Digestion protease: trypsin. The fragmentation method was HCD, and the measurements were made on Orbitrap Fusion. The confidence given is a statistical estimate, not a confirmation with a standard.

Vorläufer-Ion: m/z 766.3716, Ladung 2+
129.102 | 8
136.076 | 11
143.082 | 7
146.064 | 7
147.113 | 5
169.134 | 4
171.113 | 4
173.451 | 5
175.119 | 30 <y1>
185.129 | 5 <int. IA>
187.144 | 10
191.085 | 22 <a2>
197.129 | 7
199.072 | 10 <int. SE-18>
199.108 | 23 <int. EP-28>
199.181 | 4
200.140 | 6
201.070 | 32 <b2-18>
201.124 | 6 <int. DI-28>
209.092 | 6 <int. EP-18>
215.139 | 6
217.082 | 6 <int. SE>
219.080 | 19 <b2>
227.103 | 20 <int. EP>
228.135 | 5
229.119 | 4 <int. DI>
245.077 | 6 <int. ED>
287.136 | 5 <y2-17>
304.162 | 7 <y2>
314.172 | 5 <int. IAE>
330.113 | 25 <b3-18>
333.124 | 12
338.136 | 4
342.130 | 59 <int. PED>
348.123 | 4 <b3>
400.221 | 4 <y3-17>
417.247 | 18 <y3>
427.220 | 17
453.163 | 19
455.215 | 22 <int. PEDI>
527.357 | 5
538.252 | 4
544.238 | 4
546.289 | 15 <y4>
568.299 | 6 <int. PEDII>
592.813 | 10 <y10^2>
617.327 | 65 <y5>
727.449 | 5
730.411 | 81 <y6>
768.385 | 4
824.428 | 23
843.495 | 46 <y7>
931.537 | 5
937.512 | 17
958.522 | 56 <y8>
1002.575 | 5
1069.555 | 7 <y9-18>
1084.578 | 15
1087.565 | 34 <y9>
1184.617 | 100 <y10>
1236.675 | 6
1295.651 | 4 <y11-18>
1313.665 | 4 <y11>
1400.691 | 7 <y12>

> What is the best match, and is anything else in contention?
MSEPEDIIAEIER, secure, 99%

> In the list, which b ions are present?
b2 and b3.

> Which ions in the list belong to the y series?
y1, y2, y3, y4, y5, y6, y7, y8, y9, y10, y11 and y12.

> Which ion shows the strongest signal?
m/z 1184.617: y10, the last 10 residues (PEDIIAEIER), charge 1+.